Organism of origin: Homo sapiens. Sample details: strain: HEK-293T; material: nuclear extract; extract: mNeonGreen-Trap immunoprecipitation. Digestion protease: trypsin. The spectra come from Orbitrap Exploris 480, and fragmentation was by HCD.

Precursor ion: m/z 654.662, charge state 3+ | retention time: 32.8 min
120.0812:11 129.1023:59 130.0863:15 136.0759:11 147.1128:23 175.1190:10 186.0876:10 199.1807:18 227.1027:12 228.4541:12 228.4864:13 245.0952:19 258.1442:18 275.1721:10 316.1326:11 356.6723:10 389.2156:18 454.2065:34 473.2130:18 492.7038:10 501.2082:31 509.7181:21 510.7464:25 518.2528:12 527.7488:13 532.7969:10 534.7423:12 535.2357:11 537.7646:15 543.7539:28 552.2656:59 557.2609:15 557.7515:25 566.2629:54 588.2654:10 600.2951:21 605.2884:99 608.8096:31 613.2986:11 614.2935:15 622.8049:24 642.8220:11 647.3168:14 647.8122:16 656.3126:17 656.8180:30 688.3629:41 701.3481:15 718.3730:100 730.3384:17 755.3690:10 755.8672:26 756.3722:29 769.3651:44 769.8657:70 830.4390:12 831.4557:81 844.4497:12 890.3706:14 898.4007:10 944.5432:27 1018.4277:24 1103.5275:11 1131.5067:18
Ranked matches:
1. SNRDKECGQLLISENQK | 99%
PTMs: none
Chemical formula: C79H136N26O30S
Calculated monoisotopic mass: 1960.9636 Da
Intensity explained: 52%
Cleavages seen: 11 of 16
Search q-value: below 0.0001
Protein: PHD finger protein 6 (PHF6, Q8IWS0)
Species: Homo sapiens
Measured neutral mass: 1960.964 Da
Residues the ladder does not order: S1-D4, K5-E6, C7-G8
Ions assigned: y1-H2O 129.1023; y1-NH3 130.0863; y1 147.1128; internal GQ 186.0876; y2-NH3 258.1442; y2 275.1721; b6-H2O²⁺ 356.6723; y3 389.2156; b4 473.2130; b9-NH3²⁺ 501.2082; b9²⁺ 509.7181; y4 518.2528; b10-H2O²⁺ 557.2609; b10-NH3²⁺ 557.7515; b10²⁺ 566.2629; y5-NH3 588.2654; y5 605.2884; b11-NH3²⁺ 614.2935; b11²⁺ 622.8049; y6-NH3 701.3481; y6 718.3730; b6 730.3384; y7 831.4557; b8 890.3706; y8 944.5432; b9 1018.4277; a10 1103.5275; b10 1131.5067